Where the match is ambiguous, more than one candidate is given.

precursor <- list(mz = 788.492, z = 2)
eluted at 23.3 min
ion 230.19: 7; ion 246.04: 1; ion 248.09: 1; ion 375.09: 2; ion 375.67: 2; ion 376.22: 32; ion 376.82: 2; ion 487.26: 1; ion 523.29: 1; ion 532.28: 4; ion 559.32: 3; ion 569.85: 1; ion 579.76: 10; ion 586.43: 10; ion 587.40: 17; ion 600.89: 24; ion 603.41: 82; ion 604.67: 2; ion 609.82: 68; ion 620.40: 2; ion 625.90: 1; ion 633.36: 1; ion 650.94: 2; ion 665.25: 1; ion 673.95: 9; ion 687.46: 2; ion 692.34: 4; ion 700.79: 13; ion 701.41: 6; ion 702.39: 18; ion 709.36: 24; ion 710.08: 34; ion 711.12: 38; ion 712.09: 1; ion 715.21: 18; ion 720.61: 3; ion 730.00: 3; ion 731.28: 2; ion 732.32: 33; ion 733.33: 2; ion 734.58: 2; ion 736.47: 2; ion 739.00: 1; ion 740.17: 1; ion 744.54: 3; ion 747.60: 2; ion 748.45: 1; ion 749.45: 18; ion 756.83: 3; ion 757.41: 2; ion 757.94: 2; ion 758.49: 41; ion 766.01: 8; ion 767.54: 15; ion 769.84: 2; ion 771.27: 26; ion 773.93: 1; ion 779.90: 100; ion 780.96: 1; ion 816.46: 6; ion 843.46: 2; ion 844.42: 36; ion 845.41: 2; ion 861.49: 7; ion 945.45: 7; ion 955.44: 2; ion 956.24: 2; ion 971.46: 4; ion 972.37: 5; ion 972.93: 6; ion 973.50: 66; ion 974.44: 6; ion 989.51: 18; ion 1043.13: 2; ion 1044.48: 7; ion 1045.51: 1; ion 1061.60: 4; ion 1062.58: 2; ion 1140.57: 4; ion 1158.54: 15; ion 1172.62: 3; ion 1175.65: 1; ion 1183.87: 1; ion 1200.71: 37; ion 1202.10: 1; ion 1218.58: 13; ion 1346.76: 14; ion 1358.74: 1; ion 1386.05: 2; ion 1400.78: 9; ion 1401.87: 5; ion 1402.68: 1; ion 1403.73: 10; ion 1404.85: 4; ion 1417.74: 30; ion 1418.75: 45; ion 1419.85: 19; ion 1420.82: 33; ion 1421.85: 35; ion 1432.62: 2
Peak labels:
376.22 → y1
532.28 → y2
603.41 → y3
732.32 → y4
861.49 → y5
989.51 → y6
587.40 → b1
844.42 → b3
973.50 → b4
1044.48 → b5
1200.71 → b6
600.89 → b6^2
586.43 → y3-NH3
843.46 → y5-H2O
971.46 → y6-H2O
559.32 → a1
816.46 → a3
945.45 → a4
1172.62 → a6
779.90 → precursor-H2O^2
733.33 → y4 13C
845.41 → b3 13C
974.44 → b4 13C
1045.51 → b5 13C
Sequences that fit: {"(+229.16)-K(+229.16)QEEARK(+229.16)": 0.99}
Modifications: a TMT 6/10/11-plex tag on the N-terminus, a TMT 6/10/11-plex tag on K1 and a TMT 6/10/11-plex tag on K7 | Chemical formula: C60[13C]12H125N16[15N]3O19 | Calculated monoisotopic mass: 1574.9713 Da | Share of listed intensity explained: 43% | Bond coverage: 6 of 6 | Protein match: Hepatocyte growth factor-regulated tyrosine kinase substrate (Hgs, Q99LI8) | Location: 338-344 | Measured neutral mass: 1574.969 Da | Order not fixed by the main ion series: none

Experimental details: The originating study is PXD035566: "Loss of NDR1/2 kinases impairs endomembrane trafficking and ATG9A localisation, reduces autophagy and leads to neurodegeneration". This sample is of Mus musculus origin. The sample: strain: C57BL/6J background; material: hippocampus; time: postnatal day 20; extract: total proteome (phospho-enrichment flow-through), high-pH reversed-phase fraction; tmt mix: 5 control and 5 Ndr1/2 double knockout hippocampi; fraction: high-pH fraction 4. Proteolytic enzyme: trypsin. Mass spectrometer Orbitrap Eclipse, fragmentation CID. Fragment masses are of low resolution, good to about 0.5 m/z.